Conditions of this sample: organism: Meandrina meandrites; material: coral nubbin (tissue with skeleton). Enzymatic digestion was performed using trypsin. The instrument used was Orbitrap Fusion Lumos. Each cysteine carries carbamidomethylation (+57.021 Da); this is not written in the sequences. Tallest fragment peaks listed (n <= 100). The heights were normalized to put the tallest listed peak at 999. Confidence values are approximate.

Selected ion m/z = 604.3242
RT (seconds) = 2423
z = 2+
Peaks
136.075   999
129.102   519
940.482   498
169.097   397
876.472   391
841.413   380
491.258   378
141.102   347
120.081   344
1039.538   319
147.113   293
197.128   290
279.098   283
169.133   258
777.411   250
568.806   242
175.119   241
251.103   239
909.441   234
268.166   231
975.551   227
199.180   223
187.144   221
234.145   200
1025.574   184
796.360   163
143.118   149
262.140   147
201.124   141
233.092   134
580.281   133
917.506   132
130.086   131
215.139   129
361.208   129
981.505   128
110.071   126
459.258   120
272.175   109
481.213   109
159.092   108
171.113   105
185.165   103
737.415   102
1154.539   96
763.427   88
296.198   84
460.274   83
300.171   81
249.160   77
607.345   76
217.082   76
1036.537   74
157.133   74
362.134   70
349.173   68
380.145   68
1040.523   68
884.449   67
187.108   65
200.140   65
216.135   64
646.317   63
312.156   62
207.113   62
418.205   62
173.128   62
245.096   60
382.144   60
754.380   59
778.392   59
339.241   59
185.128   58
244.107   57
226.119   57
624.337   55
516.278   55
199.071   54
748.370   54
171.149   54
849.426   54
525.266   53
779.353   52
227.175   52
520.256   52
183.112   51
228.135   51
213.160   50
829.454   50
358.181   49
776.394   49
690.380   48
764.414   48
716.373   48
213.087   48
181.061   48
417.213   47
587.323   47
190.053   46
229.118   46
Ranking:
- APVVSM(+15.99)FVVDK	99%
Modified residues: oxidation on M6; Matched intensity: 34%; Bonds covered: 10 of 10; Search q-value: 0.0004; Observed mass: 1206.634 Da; Order not fixed by the main ion series: none
Explained peaks: 120.08 is Imm-F, 129.10 is y1-H2O, 130.09 is y1-NH3, 141.10 is a2, 147.11 is y1, 169.10 is b2, 262.14 is y2, 268.17 is b3, 296.20 is internal-PVV, 361.21 is y3, 382.14 is internal-SM(+15.99)F, 460.27 is y4, 481.21 is internal-VSM(+15.99)F, 568.81 is y10 2+, 607.35 is y5, 690.38 is y6-CH4SO, 748.37 is b7, 754.38 is y6, 777.41 is y7-CH4SO, 841.41 is y7, 940.48 is y8, 975.55 is y9-CH4SO